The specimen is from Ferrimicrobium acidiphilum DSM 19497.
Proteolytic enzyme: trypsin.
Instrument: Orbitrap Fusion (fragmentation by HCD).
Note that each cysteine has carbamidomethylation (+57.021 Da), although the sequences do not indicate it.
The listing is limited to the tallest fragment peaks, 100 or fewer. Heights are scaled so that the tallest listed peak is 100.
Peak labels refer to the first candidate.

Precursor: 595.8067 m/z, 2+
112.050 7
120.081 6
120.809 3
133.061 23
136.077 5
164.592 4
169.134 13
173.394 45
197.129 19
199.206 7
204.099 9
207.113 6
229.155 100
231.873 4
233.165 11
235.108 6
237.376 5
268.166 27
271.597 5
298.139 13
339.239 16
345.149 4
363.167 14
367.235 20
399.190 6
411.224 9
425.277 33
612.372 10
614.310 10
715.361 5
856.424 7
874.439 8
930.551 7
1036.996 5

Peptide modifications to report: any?
No reportable modification.

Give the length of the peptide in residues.
Residue count: 11.

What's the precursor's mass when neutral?
1189.599 Da, obtained as 2 × (m/z − 1.00728).

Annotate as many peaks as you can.
133.061 [y1], 204.099 [y2], 614.310 [y6], 715.361 [y7], 235.108 [b2], 363.167 [b3], 874.439 [b8], 856.424 [b8-H2O], 207.113 [a2], 120.081 [imm(F)]

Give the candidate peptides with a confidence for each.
{"SFQITPAELAN": "near certain, 99%"}

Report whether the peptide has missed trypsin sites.
None present.

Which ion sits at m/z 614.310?
m/z 614.310 is due to y6, that is, the last 6 residues (PAELAN), charge 1+.

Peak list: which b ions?
b2, b3 and b8.